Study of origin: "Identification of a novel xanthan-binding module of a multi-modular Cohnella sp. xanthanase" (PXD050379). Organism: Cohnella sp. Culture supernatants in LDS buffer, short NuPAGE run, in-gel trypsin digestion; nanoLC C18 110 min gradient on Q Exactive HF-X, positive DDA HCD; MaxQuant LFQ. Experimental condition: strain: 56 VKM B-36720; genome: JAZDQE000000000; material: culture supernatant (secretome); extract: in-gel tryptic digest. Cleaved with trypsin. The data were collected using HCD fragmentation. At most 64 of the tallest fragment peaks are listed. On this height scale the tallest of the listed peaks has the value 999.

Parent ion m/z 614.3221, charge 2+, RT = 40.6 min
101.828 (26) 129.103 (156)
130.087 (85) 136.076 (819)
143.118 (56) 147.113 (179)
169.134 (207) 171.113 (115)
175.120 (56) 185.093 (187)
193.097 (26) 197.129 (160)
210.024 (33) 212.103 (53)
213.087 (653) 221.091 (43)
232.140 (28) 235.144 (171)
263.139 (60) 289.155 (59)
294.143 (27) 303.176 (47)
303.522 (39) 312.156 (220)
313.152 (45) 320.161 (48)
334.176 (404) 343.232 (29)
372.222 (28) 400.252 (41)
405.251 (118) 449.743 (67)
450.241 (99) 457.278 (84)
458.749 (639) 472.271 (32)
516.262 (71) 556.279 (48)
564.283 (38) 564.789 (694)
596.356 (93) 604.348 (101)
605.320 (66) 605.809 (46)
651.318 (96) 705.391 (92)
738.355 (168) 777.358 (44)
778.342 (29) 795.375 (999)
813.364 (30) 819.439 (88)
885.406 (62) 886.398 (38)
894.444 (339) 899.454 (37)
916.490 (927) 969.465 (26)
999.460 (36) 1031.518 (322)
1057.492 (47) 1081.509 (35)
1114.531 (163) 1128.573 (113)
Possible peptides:
* VPDPNTFGGPVK [99%]
Formula: C56H86N14O17
Theoretical neutral mass: 1226.6295 Da
Explained intensity: 56%
Protein match: Gfo/Idh/MocA family oxidoreductase (KB449_21185, A0ABT6TKY3)
Neutral mass: 1226.630 Da
Residues the ladder does not order: P10-V11
Ions assigned: 129.10 (y1-H2O); 130.09 (y1-NH3); 147.11 (y1); 169.13 (a2); 185.09 (internal PD-CO); 197.13 (b2); 212.10 (internal PN); 213.09 (internal PD); 294.14 (b3-H2O); 312.16 (b3); 313.15 (internal PNT); 343.23 (y3); 400.25 (y4); 449.74 (y9-H2O^2); 450.24 (y9-NH3^2); 457.28 (y5); 458.75 (y9^2); 516.26 (y10^2); 556.28 (y11-NH3^2); 564.79 (y11^2); 604.35 (y6); 605.32 (precursor-H2O^2); 605.81 (precursor-NH3^2); 705.39 (y7); 819.44 (y8); 885.41 (b9); 899.45 (y9-NH3); 916.49 (y9); 1031.52 (y10); 1128.57 (y11)
Apparently also in the isolation window: IGYVGSSNFAGR (2+), giving 171.11 (b2); 175.12 (y1); 232.14 (y2); 303.18 (y3); 334.18 (b3); 651.32 (y6); 738.36 (y7); 795.38 (y8); 894.44 (y9); 1114.53 (y11)